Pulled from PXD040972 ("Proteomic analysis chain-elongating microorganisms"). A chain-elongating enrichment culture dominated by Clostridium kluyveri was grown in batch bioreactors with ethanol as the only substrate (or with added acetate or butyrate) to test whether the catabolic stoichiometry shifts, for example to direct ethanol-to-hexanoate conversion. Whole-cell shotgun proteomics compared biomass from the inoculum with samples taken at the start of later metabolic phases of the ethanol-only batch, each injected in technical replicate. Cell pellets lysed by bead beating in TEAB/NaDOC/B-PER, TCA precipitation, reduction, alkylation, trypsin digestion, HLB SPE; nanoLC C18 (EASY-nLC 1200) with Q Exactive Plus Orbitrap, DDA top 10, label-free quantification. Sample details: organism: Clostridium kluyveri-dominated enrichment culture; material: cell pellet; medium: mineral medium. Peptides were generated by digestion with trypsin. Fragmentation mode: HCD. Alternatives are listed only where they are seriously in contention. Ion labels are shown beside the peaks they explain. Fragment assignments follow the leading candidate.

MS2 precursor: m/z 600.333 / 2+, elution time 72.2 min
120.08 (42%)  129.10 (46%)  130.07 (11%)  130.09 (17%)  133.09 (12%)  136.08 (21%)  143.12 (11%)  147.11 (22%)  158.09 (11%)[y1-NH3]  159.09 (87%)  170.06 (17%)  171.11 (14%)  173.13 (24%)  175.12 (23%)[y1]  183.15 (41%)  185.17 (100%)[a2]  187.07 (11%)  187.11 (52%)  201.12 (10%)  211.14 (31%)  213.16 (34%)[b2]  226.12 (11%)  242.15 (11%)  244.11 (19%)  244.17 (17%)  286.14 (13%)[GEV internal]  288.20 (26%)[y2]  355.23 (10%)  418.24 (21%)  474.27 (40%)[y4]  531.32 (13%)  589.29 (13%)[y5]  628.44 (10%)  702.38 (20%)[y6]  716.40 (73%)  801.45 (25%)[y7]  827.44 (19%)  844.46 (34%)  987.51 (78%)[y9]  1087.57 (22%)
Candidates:
  VIGEVLN[+0.9840]GEIR - 0.99
Molecular formula: C52H90N14O18; Calculated monoisotopic mass: 1198.6558 Da; Intensity explained: 34%; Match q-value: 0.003; Neutral mass: 1198.651 Da; Residues whose order the peaks leave open: V1-I2, G3-E4, G8-E9